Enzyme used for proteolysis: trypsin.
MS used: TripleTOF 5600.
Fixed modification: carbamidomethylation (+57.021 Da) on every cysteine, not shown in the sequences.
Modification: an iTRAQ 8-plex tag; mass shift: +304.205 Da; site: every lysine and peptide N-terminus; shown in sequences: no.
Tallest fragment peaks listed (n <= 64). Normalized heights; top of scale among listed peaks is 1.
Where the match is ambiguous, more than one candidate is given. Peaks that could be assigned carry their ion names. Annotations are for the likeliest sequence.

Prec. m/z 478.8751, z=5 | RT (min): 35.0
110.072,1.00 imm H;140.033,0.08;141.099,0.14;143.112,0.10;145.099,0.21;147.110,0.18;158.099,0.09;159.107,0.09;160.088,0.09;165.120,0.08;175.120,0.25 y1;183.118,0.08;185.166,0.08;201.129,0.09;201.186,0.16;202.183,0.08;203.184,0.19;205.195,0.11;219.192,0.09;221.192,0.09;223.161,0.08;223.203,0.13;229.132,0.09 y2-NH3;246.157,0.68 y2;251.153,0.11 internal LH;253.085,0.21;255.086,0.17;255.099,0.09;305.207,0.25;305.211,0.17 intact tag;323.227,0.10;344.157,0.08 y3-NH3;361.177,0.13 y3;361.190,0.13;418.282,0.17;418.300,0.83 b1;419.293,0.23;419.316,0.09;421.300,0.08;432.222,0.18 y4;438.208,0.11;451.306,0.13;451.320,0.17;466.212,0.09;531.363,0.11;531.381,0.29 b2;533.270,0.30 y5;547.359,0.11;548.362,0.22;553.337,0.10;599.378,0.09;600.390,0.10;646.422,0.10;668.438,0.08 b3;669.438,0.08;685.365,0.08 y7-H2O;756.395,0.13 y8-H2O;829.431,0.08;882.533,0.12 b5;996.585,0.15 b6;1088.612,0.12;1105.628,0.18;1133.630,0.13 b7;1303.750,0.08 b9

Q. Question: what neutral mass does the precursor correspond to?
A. 2389.339 Da. Working: subtract the proton mass 1.00728 from the m/z, then multiply by 5.

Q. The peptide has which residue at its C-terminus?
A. Arginine, written R.

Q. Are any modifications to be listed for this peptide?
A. No modifications to list.

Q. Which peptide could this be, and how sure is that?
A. ILHVDNHIGISIAGLTADAR
ID confidence: 99%
Next best: none close

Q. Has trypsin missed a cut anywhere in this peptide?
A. Missed cleavages: none.

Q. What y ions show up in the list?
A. y1, y2, y3, y4 and y5.

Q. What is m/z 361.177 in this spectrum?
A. m/z 361.177 is labelled y3, which refers to the last 3 residues (DAR), charge 1+.